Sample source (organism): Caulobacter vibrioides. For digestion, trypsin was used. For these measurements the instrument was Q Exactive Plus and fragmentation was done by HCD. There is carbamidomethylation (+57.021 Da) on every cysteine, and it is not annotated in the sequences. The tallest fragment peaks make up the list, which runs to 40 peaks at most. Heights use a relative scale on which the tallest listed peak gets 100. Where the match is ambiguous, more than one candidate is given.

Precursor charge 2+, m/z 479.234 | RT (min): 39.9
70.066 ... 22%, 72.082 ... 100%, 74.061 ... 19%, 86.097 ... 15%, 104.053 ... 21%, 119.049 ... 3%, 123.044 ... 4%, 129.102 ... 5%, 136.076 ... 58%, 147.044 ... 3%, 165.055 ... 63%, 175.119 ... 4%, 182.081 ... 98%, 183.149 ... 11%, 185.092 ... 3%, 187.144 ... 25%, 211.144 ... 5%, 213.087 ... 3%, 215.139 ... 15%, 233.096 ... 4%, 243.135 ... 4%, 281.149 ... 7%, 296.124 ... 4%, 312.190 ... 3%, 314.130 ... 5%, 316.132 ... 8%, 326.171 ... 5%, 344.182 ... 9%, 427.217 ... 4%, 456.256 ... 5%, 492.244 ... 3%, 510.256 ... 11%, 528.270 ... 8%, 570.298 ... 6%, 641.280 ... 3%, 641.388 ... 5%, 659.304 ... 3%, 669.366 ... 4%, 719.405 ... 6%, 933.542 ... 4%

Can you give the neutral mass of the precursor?
By the relation M = (m/z − 1.00728) × 2, M is 956.453 Da.

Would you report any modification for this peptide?
None to report.

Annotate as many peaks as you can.
182.081 (y1+), 281.149 (y2+), 215.139 (b2+), 344.182 (b3+), 326.171 (b3-H2O+), 427.217 (b4-H2O+), 528.270 (b5-H2O+), 659.304 (b6-H2O+), 74.061 (a1+), 187.144 (a2+), 233.096 (internal TM), 243.135 (internal LE), 72.082 (imm. V), 86.097 (imm. L/I), 104.053 (imm. M), 136.076 (imm. Y)

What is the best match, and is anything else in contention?
TLETTMVY
P(correct): 95%

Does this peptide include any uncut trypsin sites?
None present.